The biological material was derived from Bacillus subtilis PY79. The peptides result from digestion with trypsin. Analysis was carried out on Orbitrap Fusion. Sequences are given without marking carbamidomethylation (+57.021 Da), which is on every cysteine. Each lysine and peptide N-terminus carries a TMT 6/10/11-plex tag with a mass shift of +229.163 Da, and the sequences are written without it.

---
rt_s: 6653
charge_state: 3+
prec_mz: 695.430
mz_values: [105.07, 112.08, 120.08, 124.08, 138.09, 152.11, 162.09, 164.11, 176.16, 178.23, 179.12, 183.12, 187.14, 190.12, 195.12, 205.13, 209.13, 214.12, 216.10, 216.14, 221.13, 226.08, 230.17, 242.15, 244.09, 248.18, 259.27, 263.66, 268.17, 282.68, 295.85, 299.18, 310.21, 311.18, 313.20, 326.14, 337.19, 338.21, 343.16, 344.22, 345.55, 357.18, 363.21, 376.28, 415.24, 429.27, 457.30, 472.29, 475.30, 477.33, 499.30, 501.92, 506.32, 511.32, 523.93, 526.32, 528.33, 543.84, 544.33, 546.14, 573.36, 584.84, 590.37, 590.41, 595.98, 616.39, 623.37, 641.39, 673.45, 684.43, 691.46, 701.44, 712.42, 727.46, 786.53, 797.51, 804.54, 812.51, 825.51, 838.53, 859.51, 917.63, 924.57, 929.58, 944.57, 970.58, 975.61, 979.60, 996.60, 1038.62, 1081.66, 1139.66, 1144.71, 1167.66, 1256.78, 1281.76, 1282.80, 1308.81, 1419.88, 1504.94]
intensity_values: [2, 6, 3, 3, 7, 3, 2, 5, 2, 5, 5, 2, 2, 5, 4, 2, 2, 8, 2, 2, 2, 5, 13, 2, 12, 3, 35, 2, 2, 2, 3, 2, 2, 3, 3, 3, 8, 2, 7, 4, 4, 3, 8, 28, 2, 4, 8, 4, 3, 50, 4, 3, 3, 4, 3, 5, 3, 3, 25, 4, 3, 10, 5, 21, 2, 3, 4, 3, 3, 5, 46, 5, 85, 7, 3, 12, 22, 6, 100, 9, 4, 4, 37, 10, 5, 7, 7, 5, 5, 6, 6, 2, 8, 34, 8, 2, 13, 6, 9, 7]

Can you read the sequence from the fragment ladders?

With a charge of 3+, the precursor at m/z 695.430 amounts to 2083.268 Da as a neutral molecule.

y-ion ladder, read starting at the C-terminus, from H2O plus a proton (19.018):
y1 376.28: +357.26 = K(+229.16)
y2 477.33: +101.05 = T
y3 590.41: +113.08 = L/I
y4 691.46: +101.05 = T
y5 804.54: +113.08 = L/I
y6 917.63: +113.09 = L/I
From the last y ion to the intact peptide (MH+): 1166.65 = an open gap

Reading from the N-terminal end, the b series starts at a proton (1.007):
b1 344.22: +343.21 = N with the terminal +229.16
b2 457.30: +113.08 = L/I
b3 544.33: +87.03 = S
b4 641.39: +97.06 = P
b5 712.42: +71.03 = A
b6 825.51: +113.09 = L/I
b7 924.57: +99.06 = V
b8 1038.62: +114.05 = N
b9 1167.66: +129.04 = E

The peptide in the match is NISPAIVNELITLTK, at 2083.266 Da by calculation. These steps cannot tell L from I.

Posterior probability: 99%
Marked peaks: 376.28 -> y1, 477.33 -> y2, 590.41 -> y3, 691.46 -> y4, 804.54 -> y5, 917.63 -> y6, 344.22 -> b1, 457.30 -> b2, 544.33 -> b3, 641.39 -> b4, 712.42 -> b5, 825.51 -> b6, 924.57 -> b7, 1038.62 -> b8, 1167.66 -> b9, 673.45 -> y4-H2O, 786.53 -> y5-H2O, 526.32 -> b3-H2O, 623.37 -> b4-H2O, 684.43 -> a5, 797.51 -> a6, 214.12 -> int VN, 216.10 -> int NE-CO, 226.08 -> int NE-H2O, 244.09 -> int NE, 343.16 -> int VNE, 357.18 -> int NEL, 429.27 -> int ITLT, 230.17 -> tag ion